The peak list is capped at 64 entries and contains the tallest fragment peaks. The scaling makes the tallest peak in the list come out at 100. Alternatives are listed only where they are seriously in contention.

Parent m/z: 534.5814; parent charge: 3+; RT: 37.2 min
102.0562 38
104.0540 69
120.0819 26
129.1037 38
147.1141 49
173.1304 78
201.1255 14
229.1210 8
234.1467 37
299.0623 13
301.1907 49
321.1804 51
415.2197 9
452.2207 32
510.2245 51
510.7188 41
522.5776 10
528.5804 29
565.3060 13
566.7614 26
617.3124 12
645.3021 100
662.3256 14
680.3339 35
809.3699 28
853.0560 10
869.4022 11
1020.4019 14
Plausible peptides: {"QFRTEMEDLMSSK": "99%"}
PTMs: none | Formula: C66H108N18O24S2 | Matched intensity: 73% | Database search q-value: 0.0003 | Protein match: Myosin-9 (Myh9, Q8VDD5) | Organism: Mus musculus | Residues the ladder does not order: Q1-E5
Identified fragments: 147.1141 (y1), 234.1467 (y2), 321.1804 (y3), 452.2207 (y4), 565.3060 (y5), 680.3339 (y6), 809.3699 (y7), 662.3256 (b5), 129.1037 (y1-H2O), 645.3021 (b5-NH3), 510.2245 (b8-H2O²⁺), 566.7614 (b9-H2O²⁺), 528.5804 (prec-H2O³⁺), 201.1255 (int(DL-CO)), 229.1210 (int(DL)), 102.0562 (E immonium), 104.0540 (M immonium), 120.0819 (F immonium)

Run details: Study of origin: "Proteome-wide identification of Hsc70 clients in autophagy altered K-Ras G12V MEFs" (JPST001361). Material from Mus musculus was analysed. Experimental condition: strain: mouse embryonic fibroblasts, K-Ras G12V; material: cells; extract: Hsc70 co-immunoprecipitation. Proteolytic enzyme: trypsin. Run on Q Exactive.